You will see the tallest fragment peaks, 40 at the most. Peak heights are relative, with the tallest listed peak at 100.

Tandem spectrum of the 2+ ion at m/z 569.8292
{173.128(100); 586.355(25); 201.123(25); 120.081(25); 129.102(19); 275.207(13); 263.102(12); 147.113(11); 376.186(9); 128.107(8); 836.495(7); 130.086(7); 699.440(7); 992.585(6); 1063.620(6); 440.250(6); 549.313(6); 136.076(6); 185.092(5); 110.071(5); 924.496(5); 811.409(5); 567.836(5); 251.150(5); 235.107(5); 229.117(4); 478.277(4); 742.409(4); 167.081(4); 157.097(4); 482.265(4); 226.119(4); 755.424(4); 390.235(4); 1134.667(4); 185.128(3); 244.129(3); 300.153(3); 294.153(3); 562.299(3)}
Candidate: PSIVFITAYK (confidence 75%)
Measured neutral mass: 1137.644 Da
Matched peaks: 120.081 imm F, 129.102 y1-H2O, 130.086 y1-NH3, 136.076 imm Y, 147.113 y1, 157.097 a2, 167.081 b2-H2O, 185.092 b2, 482.265 y4, 742.409 y6

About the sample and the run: The peptides come from proteins digested with trypsin. Instrument: Q Exactive, HCD.